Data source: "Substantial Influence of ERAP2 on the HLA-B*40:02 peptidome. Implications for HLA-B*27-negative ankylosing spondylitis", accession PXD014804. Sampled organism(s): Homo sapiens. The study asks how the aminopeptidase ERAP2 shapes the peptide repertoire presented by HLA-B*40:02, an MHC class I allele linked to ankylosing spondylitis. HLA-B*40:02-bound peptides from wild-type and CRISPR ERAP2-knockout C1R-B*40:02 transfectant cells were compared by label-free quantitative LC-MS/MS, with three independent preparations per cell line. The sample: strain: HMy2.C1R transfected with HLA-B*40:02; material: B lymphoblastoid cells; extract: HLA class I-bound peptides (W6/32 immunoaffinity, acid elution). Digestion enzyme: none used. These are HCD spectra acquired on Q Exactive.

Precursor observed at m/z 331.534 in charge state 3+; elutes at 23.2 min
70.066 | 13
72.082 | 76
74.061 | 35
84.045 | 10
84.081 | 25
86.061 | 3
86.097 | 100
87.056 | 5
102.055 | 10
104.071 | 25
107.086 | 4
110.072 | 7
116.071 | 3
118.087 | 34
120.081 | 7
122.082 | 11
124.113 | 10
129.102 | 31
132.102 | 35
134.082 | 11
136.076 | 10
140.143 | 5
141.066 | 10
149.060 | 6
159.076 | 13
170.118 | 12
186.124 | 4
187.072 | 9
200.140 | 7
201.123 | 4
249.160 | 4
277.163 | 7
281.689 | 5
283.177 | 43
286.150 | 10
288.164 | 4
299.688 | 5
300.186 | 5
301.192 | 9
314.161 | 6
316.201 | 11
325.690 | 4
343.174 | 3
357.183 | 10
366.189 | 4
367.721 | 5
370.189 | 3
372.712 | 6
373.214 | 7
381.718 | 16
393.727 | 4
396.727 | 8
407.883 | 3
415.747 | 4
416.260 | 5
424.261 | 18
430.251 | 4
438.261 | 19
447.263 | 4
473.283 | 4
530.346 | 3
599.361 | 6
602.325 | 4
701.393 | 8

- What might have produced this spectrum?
  - REGKKYIV	secure, 99%

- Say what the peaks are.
  118.087 (y1 +V) | 286.150 (b2 +RE) | 343.174 (b3 +G) | 599.361 (b5 +KK) | 300.186 (b5++) | 381.718 (b6++ +Y) | 438.261 (b7++ +I) | 372.712 (b6-H2O++) | 72.082 (V immonium) | 84.045 (E-H2O immonium) | 84.081 (K-NH3 immonium) | 86.097 (L/I immonium) | 102.055 (E immonium) | 136.076 (Y immonium)

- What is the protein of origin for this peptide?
  Pseudouridylate synthase 7 homolog (PUS7, Q96PZ0), residues 225 to 232.

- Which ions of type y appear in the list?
  y1.

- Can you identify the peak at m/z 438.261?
  The ion observed at m/z 438.261 is b7++. It represents the first 7 residues (REGKKYI), charge 2+.